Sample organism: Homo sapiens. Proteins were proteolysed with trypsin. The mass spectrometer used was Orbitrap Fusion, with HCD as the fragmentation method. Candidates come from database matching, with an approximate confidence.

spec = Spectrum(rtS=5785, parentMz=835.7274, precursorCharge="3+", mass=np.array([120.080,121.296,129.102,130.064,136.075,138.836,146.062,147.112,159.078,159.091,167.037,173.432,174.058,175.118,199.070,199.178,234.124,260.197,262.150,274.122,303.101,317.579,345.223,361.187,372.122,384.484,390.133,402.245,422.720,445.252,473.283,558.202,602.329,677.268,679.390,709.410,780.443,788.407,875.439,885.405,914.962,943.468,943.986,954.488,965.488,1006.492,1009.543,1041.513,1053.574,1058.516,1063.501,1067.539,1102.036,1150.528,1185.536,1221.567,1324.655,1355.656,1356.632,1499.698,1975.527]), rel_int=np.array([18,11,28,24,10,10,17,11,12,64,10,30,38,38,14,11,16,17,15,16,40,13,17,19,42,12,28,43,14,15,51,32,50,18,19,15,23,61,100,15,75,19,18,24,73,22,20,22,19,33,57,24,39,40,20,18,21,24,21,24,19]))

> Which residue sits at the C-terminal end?
That is arginine (R).

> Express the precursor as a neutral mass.
First m/z − 1.00728, then × 3: 2504.160 Da.

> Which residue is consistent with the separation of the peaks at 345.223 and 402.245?
The observed gap, 57.022, agrees with the residue mass of glycine (G), 57.021.

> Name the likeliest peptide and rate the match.
* (+42.01)-MESWTPRPSAVASGMSWEAGGIR 0.99

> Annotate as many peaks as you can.
146.06	a1
159.08	SA internal
159.09	Imm-W
174.06	b1
175.12	y1
303.10	b2
345.22	y3
372.12	b3-18
390.13	b3
402.25	y4
473.28	y5
558.20	b4-18
602.33	y6
677.27	b5
788.41	y7
875.44	y8
914.96	y18^2
965.49	y19^2
1006.49	y9
1058.52	y20^2
1063.50	y10
1102.04	y21^2
1150.53	y11
1185.54	b10
1221.57	y12
1355.66	b12
1499.70	b14